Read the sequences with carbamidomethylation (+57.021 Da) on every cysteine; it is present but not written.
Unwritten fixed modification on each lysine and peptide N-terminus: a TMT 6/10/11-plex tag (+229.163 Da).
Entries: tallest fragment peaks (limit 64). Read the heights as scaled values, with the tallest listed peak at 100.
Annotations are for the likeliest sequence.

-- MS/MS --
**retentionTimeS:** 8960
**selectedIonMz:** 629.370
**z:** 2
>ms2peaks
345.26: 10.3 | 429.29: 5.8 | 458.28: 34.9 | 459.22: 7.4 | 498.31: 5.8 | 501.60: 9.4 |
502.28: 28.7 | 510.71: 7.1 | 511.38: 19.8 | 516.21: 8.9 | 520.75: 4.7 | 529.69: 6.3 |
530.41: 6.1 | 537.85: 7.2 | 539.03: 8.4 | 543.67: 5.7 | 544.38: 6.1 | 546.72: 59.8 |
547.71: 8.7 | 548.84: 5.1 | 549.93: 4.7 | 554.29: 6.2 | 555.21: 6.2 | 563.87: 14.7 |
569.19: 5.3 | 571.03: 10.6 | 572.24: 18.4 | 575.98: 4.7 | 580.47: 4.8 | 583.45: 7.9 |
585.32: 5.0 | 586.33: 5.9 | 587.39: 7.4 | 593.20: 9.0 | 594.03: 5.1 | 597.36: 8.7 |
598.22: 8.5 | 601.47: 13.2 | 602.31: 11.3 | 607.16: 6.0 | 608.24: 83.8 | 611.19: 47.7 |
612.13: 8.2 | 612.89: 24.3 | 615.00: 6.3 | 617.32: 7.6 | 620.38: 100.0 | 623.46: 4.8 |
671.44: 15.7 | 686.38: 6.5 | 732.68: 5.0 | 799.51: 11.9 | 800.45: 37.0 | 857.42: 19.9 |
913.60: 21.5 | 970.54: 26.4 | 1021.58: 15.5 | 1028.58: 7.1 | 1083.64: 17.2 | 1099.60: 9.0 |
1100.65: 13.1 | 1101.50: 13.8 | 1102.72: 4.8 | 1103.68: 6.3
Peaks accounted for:
345.26,b1
458.28,y4
459.22,b2
544.38,a3
554.29,b3-H2O
555.21,b3-NH3
572.24,b3
587.39,y5
620.38,prec-H2O++
671.44,b4
686.38,y6
799.51,y7
800.45,b5
857.42,b6
913.60,y8
970.54,b7
1083.64,b8
Candidates:
- DNIVEGIIR - 99%
Calculated mass: 1256.7291 Da; Explained intensity: 38%; Precursor neutral mass: 1256.725 Da; Residues whose order the peaks leave open: none

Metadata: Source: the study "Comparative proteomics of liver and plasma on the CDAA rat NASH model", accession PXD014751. Organism of origin: Rattus norvegicus. Sample details: strain: Han Wistar (RjHan:WI); time: 12 weeks on diet; diet: CDAA and CSAA animals mixed in one TMT plex. The protein sample was treated with trypsin for digestion. Spectra were recorded on Orbitrap Fusion Lumos using CID fragmentation. Fragment masses are of low resolution, good to about 0.5 m/z.